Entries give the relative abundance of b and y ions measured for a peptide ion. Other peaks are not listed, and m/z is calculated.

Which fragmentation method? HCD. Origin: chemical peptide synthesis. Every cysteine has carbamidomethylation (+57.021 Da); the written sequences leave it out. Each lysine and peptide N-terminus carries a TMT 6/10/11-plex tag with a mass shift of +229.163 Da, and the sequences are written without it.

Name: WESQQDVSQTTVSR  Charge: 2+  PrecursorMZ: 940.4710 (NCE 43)
175.12;780 [y1]
262.15;260 [y2]
361.22;160 [y3]
416.25;690 [b1]
462.27;220 [y4]
545.29;1000 [b2]
563.31;170 [y5]
632.32;410 [b3]
691.37;120 [y6]
760.38;460 [b4]
778.41;190 [y7]
877.47;720 [y8]
888.44;180 [b5]
992.50;120 [y9]
1003.47;890 [b6]
1102.54;160 [b7]
1120.56;80 [y10]
1189.57;80 [b8]
1335.65;80 [y12]

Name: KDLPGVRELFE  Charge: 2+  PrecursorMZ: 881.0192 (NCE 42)
148.06;60 [y1]
295.13;130 [y2]
485.31;340 [b5^2]
534.84;130 [b6^2]
587.43;210 [b1]
612.90;80 [b7^2]
677.42;60 [b8^2]
693.36;70 [y5]
702.46;1000 [b2]
792.43;40 [y6]
807.49;40 [b10^2]
815.54;170 [b3]
849.45;50 [y7]
946.50;290 [y8]
969.61;90 [b5]
1059.58;900 [y9]
1068.68;40 [b6]
1174.61;90 [y10]

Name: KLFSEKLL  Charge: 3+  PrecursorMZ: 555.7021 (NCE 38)
132.10;30 [y1]
245.19;91 [y2]
294.22;894 [b1^2]
350.76;1000 [b2^2]
424.29;985 [b3^2]
467.81;349 [b4^2]
532.33;758 [b5^2]
587.43;227 [b1]
602.44;561 [y3]
700.51;76 [b2]
710.96;76 [b6^2]
731.49;333 [y4]
818.52;742 [y5]
847.58;106 [b3]
965.59;394 [y6]
1063.66;91 [b5]
1078.67;364 [y7]

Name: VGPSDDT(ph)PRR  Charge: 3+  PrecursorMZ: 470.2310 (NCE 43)
166.11;20 [y2^2]
175.12;750 [y1]
214.64;750 [y3^2]
329.24;360 [b1]
386.26;1000 [b2]
428.27;60 [y3]
570.34;100 [b4]
685.37;230 [b5]
800.40;100 [b6]

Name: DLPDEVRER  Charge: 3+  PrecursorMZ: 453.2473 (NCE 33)
175.12;230 [y1]
230.63;20 [y3^2]
280.17;1000 [y4^2]
304.16;90 [y2]
344.69;930 [y5^2]
345.20;610 [b1]
402.20;20 [y6^2]
450.73;210 [y7^2]
458.28;630 [b2]
507.27;480 [y8^2]
527.79;70 [b7^2]
555.33;20 [b3]
559.33;20 [y4]
592.31;80 [b8^2]
670.36;590 [b4]
688.37;30 [y5]
799.40;230 [b5]
803.40;20 [y6]
898.47;10 [b6]
900.45;30 [y7]